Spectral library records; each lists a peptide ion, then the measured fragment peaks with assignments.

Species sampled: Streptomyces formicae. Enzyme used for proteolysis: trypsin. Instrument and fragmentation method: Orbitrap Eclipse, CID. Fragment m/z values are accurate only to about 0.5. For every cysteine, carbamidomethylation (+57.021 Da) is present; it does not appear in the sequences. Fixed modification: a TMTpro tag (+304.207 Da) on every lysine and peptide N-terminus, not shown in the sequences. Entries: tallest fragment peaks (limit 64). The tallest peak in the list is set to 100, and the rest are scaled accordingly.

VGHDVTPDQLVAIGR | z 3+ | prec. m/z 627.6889
'968.55': 100 = y9
'357.14': 81 = b4²⁺
'448.27': 78
'457.20': 71 = b6²⁺
'406.75': 57 = b5²⁺
'484.91': 56 = y9²⁺
'969.52': 42 = y9 M+1
'1069.60': 29 = y10
'913.48': 26 = b6
'457.73': 20
'392.70': 18
'448.83': 18
'535.24': 17 = y10²⁺
'357.70': 16
'416.26': 16 = y4
'1070.59': 14 = y10 M+1
'812.40': 14 = b5
'515.31': 14 = y5
'563.26': 13 = b8²⁺
'683.80': 13 = b10²⁺
'756.48': 12 = y7
'435.28': 12
'733.33': 12 = b11²⁺
'407.27': 11
'684.35': 11
'613.19': 11
'768.90': 11 = b12²⁺
'299.70': 9 = b3²⁺
'461.35': 9 = b2
'618.84': 8
'769.42': 8
'566.24': 8
'616.00': 8
'914.42': 8 = b6 M+1
'451.30': 7
'615.55': 7
'871.38': 6 = y8
'895.44': 6 = b6-H2O
'598.49': 6 = b3
'592.93': 6
'232.14': 6 = y2
'575.20': 6
'1168.53': 6 = y11
'713.40': 6 = b4
'733.86': 6
'535.71': 6
'345.20': 5 = y3
'554.30': 5 = b8-H2O²⁺
'825.42': 5 = b13²⁺
'601.68': 5
'813.37': 5 = b5 M+1
'516.31': 5 = y5 M+1
'598.15': 5
'599.79': 5
'404.34': 5 = b1
'621.77': 4
'565.81': 4
'563.77': 4
'443.21': 4 = b2-H2O
'393.13': 4
'285.72': 4
'406.39': 4
'456.73': 4
'555.38': 4
Confidence in the match: 0.99

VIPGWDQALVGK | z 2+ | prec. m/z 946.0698
'1375.80': 100
'517.40': 42 = b2
'1384.75': 30
'404.27': 28 = b1
'1374.74': 27 = y10
'508.35': 23 = y2
'1488.83': 21
'1731.92': 19
'518.41': 18 = b2 M+1
'1735.95': 17
'1734.94': 17
'1737.89': 15
'1736.93': 14
'1376.76': 14
'847.52': 14
'1285.66': 13
'906.37': 13
'920.59': 12
'919.61': 11 = y6
'1733.93': 11
'607.38': 10 = y3
'972.53': 9 = b6
'1383.75': 9 = b10
'1487.83': 9 = y11
'1732.95': 8
'928.35': 8
'720.49': 8 = y4
'376.23': 7 = a1
'973.55': 7
'1021.60': 7
'1531.80': 7
'405.15': 7 = b1 M+1
'1662.88': 6
'837.58': 6
'897.49': 6
'928.90': 6
'918.60': 6
'1730.97': 5
'744.81': 5
'1441.76': 5
'1284.73': 5 = b9
'1385.77': 5
'1172.62': 5
'1034.50': 5 = y7
'886.07': 5
'1055.50': 5
'1516.78': 5
'721.36': 4 = y4 M+1
'911.29': 4
'937.51': 4
'1248.68': 4
'1278.78': 4
'688.40': 4
'902.19': 4
'868.43': 4
'1199.55': 4
'890.13': 4
'509.31': 4 = y2 M+1
'1431.74': 4
'1376.29': 4
'1587.86': 3
'1171.57': 3 = b8
'734.34': 3
'1007.47': 3
Confidence in the match: 0.99

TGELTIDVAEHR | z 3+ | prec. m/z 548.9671
'766.37': 100
'766.87': 56
'511.34': 38
'726.35': 18 = y6
'716.82': 17
'512.25': 13 = y4
'451.35': 11 = b6-H2O²⁺
'478.36': 10
'705.42': 10 = b4
'539.80': 9
'717.32': 9
'467.25': 8
'394.73': 7
'524.70': 7
'592.38': 7 = b3
'806.46': 7 = b5
'611.33': 6 = y5
'403.68': 6
'524.28': 6
'531.23': 6
'441.20': 5 = y3
'527.31': 5 = y9²⁺
'839.38': 5 = y7
'788.41': 5 = b5-H2O
'542.91': 5
'727.41': 4 = y6 M+1
'428.24': 4
'420.16': 4 = y7²⁺
'766.00': 4
'514.21': 4
'470.72': 3 = y8²⁺
'513.23': 3 = y4 M+1
'540.31': 3
'648.37': 3
'312.18': 3 = y2
'1034.49': 3 = b7
'508.82': 3 = b7-H2O²⁺
'706.46': 3 = b4 M+1
'940.46': 2 = y8
'517.72': 2
'522.82': 2
'528.09': 2
'533.90': 2
'306.15': 2 = y5²⁺
'534.46': 2
'466.73': 2
'501.96': 2
'620.00': 2
'708.26': 2
'521.26': 2
'363.61': 2
'404.22': 2
'337.18': 2
'767.70': 2
'745.31': 2
'744.80': 2
'648.94': 2
'840.43': 2 = y7 M+1
'499.96': 2
'395.24': 1
'437.23': 1
'330.18': 1
'789.41': 1 = b5-H2O M+1
'735.84': 1
Confidence in the match: 0.99

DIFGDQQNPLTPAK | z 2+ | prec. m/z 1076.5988
'619.42': 100 = y3
'1533.76': 87 = b11
'1222.57': 62 = b8
'930.61': 44 = y6
'852.47': 40 = b5
'1432.71': 33 = b10
'1515.76': 32 = b11-H2O
'720.42': 26 = y4
'1300.77': 23 = y9
'1108.52': 17 = b7
'451.26': 15 = y1
'1041.49': 14
'1044.62': 14 = y7
'1534.64': 13 = b11 M+1
'1489.75': 11
'1223.54': 11 = b8 M+1
'1995.02': 10
'1701.81': 10 = b13
'1472.80': 8 = y11
'980.48': 8 = b6
'680.30': 8 = b3
'1505.77': 8 = a11
'420.21': 8 = b1
'1283.79': 7 = y9-NH3
'1619.81': 7 = y12
'1732.88': 6 = y13
'1058.44': 6
'1516.43': 5
'1516.77': 5
'1040.93': 5
'1997.97': 5
'1054.51': 4
'522.40': 4 = y2
'1535.26': 4
'1415.71': 4
'620.13': 4
'1433.69': 4
'1172.67': 4 = y8
'533.39': 4 = b2
'1702.69': 4 = b13 M+1
'1319.58': 4 = b9
'1301.78': 4 = y9 M+1
'1996.97': 3
'1282.72': 3 = y9-H2O
'1433.32': 3
'618.49': 3
'1993.90': 3
'912.57': 3 = y6-H2O
'1992.05': 3
'930.22': 3
'1995.85': 3
'737.45': 3 = b4
'853.44': 3 = b5 M+1
'1059.60': 3
'1053.95': 3
'931.64': 3 = y6 M+1
'1404.73': 3 = a10
'1620.87': 3 = y12 M+1
'1040.55': 3
'1473.78': 2 = y11 M+1
'851.42': 2
'1045.53': 2 = y7 M+1
'1042.22': 2
'833.47': 2 = y5
Confidence in the match: 0.99